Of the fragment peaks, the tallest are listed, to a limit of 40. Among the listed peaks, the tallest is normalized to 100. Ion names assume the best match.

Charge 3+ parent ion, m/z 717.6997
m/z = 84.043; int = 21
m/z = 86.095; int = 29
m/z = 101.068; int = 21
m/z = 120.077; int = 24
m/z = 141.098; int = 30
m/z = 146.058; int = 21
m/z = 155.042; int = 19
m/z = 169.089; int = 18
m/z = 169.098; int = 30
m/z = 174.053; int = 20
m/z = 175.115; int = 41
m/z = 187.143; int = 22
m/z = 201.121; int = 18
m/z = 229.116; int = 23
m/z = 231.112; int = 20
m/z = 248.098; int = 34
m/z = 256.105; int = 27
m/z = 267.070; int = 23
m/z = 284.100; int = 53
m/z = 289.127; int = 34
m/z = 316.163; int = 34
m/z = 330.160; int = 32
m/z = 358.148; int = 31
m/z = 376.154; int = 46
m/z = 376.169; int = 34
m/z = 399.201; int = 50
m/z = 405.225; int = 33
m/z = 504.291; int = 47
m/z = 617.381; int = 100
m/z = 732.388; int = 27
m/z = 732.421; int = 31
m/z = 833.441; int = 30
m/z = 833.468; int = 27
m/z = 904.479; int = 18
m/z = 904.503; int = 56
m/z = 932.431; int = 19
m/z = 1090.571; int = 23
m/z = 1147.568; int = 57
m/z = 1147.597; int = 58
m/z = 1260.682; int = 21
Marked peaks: y1 +R (175.115), y3 +VM (405.225), y4 +V (504.291), y5 +I (617.381), y6 +D (732.421), y7 +T (833.468), y8 +A (904.503), y10 +GE (1090.571), y11 +G (1147.568), y12 +L (1260.682), b2 +GW(kyn) (248.098), b3-H2O (358.148), internal PA (169.098), internal PAF (316.163), immonium E-H2O (84.043), immonium L/I (86.095)
Sequences that fit: {"GW(kyn)QVPAFTLGGEATDIVVMR": "probable, 85%"}
Molecular formula: C96H151N25O29S
Calculated monoisotopic mass: 2150.0830 Da
Matched intensity: 47%
Backbone bonds with an ion: 11 of 19
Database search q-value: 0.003
Observed mass: 2150.077 Da
Order not fixed by the main ion series: G1-W2, Q3-T8, G11-E12, V18-M19

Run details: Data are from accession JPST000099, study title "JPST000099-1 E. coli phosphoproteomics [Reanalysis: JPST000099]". Species sampled: Escherichia coli. Protease: trypsin. Mass spectrometer used: TripleTOF 5600.